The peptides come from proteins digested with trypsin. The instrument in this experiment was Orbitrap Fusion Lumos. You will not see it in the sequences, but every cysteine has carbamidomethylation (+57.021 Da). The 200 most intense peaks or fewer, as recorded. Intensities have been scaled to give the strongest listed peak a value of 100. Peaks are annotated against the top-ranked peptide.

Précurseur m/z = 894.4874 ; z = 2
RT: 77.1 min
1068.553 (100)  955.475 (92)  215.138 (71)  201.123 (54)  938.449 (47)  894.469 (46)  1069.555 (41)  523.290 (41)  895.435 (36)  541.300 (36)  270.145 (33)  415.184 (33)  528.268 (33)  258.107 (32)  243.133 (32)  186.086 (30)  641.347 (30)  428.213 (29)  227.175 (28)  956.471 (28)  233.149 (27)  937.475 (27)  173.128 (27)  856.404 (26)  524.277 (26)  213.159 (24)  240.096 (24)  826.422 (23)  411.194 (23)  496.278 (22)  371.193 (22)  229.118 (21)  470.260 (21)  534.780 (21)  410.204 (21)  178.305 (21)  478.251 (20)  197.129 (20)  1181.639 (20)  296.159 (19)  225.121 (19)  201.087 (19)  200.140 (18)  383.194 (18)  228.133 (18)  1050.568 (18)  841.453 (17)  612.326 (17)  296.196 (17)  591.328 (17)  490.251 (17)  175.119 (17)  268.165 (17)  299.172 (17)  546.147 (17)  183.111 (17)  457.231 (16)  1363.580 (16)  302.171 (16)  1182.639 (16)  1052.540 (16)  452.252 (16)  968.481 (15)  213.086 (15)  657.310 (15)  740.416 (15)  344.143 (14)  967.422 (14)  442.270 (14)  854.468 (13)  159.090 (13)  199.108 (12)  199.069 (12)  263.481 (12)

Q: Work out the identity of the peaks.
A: y2 +LT = 233.149, b2 +EL = 243.133, b4 +AN = 428.213, b5 +I = 541.300, b6 +A = 612.326, b8 +ED = 856.404, b9 +V = 955.475, b10 +I = 1068.553, b11 +I = 1181.639, y3-H2O = 302.171, y5-H2O = 490.251, b2-H2O = 225.121, b3-H2O = 296.159, b4-H2O = 410.204, b5-H2O = 523.290, b5-NH3 = 524.277, b9-NH3 = 938.449, a2 = 215.138, VT-CO internal = 173.128, VT-H2O internal = 183.111, AN internal = 186.086, NI-CO internal = 200.140, AE internal = 201.087, VT internal = 201.123, VI internal = 213.159, II internal = 227.175, NI internal = 228.133, LAN internal = 299.172, EDV internal = 344.143, AEDV internal = 415.184, EDVI internal = 457.231, b9 13C = 956.471, b10 13C = 1069.555, b11 13C = 1182.639

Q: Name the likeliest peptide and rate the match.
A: ELANIAEDVIIVTSSLT
Conf.: 0.99